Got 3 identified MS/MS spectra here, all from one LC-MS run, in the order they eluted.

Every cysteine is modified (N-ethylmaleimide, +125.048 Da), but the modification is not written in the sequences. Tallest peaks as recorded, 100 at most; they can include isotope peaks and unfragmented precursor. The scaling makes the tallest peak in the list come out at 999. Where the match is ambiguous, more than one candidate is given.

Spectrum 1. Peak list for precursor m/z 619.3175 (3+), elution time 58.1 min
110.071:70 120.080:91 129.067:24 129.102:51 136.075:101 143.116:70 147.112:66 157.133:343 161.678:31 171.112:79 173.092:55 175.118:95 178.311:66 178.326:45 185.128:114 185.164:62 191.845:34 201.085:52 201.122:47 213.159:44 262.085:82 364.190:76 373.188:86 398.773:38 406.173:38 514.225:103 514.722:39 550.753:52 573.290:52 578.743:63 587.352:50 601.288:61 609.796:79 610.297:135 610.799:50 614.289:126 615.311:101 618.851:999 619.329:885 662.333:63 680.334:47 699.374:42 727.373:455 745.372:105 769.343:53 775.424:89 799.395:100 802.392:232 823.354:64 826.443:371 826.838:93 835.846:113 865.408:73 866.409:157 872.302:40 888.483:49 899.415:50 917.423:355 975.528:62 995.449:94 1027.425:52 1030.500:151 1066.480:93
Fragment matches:
147.112	y1
745.372	y7
373.188	y7++
802.392	y8
917.423	y9
1030.500	y10
614.289	b6
727.373	b7
364.190	b7++
826.443	b8
129.102	y1-H2O
899.415	y9-H2O
699.374	a7
Suggested sequence: RAAEEGLVIDGPLDDASK
How sure: 90%
Runners-up: none in contention
Modified residues: none
Chemical formula: C78H130N22O30
Precursor mass error: -0.9 ppm
Protein's organism: Rhodotorula toruloides
Observed mass: 1854.931 Da

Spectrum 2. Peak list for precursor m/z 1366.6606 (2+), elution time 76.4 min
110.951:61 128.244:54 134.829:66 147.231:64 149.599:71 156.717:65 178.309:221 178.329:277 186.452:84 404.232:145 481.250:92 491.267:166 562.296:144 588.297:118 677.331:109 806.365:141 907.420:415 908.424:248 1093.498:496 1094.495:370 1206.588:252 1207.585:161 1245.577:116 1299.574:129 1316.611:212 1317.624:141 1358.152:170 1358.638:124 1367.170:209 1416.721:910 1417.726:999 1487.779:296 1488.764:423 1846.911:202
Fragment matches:
404.232	y3
491.267	y4
562.296	y5
677.331	y6
806.365	y7
907.420	y8
1093.498	y9
1206.588	y10
1416.721	y12
1487.779	y13
588.297	b7
1245.577	b13
1316.611	b14
1299.574	b14-NH3
1358.152	p-NH3++
908.424	y8 isotope
1094.495	y9 isotope
1207.585	y10 isotope
1317.624	b14 isotope
1417.726	y12 isotope
Suggested sequence: VASTSAANGQTEQAPLLWTEDASWAK
How sure: 90%
Runners-up: none in contention
Modified residues: none
Chemical formula: C119H182N32O42
Precursor mass error: -0.8 ppm
Observed mass: 2731.307 Da

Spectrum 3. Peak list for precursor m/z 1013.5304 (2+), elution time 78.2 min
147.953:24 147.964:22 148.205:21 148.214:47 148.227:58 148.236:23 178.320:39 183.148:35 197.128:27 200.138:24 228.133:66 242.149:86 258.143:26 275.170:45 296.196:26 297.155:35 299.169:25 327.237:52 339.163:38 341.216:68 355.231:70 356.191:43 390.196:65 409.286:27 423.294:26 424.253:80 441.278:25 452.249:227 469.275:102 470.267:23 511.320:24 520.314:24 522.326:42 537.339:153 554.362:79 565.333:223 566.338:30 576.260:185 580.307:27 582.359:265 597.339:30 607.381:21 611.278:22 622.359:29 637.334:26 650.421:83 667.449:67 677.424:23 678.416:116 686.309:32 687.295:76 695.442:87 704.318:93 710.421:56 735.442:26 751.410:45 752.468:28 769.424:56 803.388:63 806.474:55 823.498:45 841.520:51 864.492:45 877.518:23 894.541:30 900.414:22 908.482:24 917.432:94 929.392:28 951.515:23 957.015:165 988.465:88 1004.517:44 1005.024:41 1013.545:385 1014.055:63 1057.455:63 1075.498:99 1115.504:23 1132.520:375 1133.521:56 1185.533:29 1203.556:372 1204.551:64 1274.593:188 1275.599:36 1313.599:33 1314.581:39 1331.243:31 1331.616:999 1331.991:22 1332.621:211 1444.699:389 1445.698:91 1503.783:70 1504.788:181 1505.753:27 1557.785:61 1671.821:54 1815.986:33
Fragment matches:
275.170	y2
390.196	y3
576.260	y5
704.318	y6
803.388	y7
917.432	y8
988.465	y9
1075.498	y10
1132.520	y11
1203.556	y12
1274.593	y13
1331.616	y14
1444.699	y15
1557.785	y16
1671.821	y17
242.149	b3
355.231	b4
469.275	b5
582.359	b6
695.442	b7
752.468	b8
823.498	b9
894.541	b10
258.143	y2-NH3
686.309	y6-H2O
687.295	y6-NH3
1313.599	y14-H2O
1314.581	y14-NH3
452.249	b5-NH3
565.333	b6-NH3
678.416	b7-NH3
735.442	b8-NH3
806.474	b9-NH3
877.518	b10-NH3
327.237	a4
441.278	a5
554.362	a6
667.449	a7
1004.517	p-H2O++
200.138	internal LN-CO
228.133	internal LN
341.216	internal LLN
566.338	b6-NH3 isotope
1005.024	p-H2O++ isotope
1133.521	y11 isotope
1204.551	y12 isotope
1275.599	y13 isotope
1332.621	y14 isotope
1445.698	y15 isotope
Suggested sequence: AGLLNLIGAAGSANVQGEDQK
How sure: 99%
Runners-up: none in contention
Modified residues: none
Chemical formula: C85H144N26O31
Precursor mass error: -1.4 ppm
Observed mass: 2025.046 Da

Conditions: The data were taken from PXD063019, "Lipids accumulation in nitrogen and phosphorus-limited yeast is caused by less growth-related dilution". Organisms in this study: Yarrowia lipolytica and Rhodotorula toruloides. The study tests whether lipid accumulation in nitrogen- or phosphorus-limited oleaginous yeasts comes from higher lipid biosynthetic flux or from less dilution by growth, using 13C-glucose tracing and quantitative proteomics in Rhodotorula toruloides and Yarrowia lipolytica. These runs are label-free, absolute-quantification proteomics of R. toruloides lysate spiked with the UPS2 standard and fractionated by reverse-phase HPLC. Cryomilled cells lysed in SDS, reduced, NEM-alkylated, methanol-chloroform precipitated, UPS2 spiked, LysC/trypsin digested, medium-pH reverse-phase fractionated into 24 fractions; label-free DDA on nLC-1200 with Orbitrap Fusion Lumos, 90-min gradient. The sample: strain: IFO0880; material: cells; method: label-free data-dependent acquisition, Orbitrap Fusion Lumos. Proteolysis: trypsin. Fragmentation: HCD.